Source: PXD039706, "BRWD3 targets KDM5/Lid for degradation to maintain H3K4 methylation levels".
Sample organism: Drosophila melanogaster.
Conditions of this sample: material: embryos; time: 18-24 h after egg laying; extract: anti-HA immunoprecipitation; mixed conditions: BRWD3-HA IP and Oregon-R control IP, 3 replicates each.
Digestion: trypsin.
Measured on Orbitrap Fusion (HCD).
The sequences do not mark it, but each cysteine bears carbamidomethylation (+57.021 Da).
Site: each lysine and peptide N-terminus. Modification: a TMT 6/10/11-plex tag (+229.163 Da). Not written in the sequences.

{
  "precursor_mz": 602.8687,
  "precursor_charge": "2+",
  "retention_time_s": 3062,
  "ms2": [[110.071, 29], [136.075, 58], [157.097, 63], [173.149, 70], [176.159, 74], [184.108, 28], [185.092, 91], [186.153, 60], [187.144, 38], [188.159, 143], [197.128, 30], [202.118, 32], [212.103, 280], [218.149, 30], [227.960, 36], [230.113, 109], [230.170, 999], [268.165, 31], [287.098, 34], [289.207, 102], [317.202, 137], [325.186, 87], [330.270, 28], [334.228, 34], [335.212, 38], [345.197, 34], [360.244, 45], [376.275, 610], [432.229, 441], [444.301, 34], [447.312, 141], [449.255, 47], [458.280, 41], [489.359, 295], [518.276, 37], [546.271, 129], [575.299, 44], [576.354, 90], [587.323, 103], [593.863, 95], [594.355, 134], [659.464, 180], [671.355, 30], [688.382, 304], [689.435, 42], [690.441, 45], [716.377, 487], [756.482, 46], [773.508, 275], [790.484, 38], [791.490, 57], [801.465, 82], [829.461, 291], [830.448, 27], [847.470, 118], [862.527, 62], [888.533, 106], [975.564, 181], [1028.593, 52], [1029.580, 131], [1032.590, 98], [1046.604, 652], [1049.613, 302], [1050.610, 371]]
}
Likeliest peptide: SDNGLLK, 95%
PTMs: only the fixed ones
Formula: C47[13C]8H95N11[15N]2O16
Precursor mass error: -0.0 ppm
Explained intensity: 53%
Bonds covered: 5 of 6
Neutral mass: 1203.723 Da
Assignments:
230.170 tag ion
287.098 internal DNG
289.207 a1
317.202 b1
376.275 y1
432.229 b2
489.359 y2
518.276 a3
546.271 b3
593.863 prec-H2O 2+
594.355 prec-NH3 2+
659.464 y4
688.382 a5
716.377 b5
756.482 y5-NH3
773.508 y5
801.465 a6
829.461 b6
888.533 y6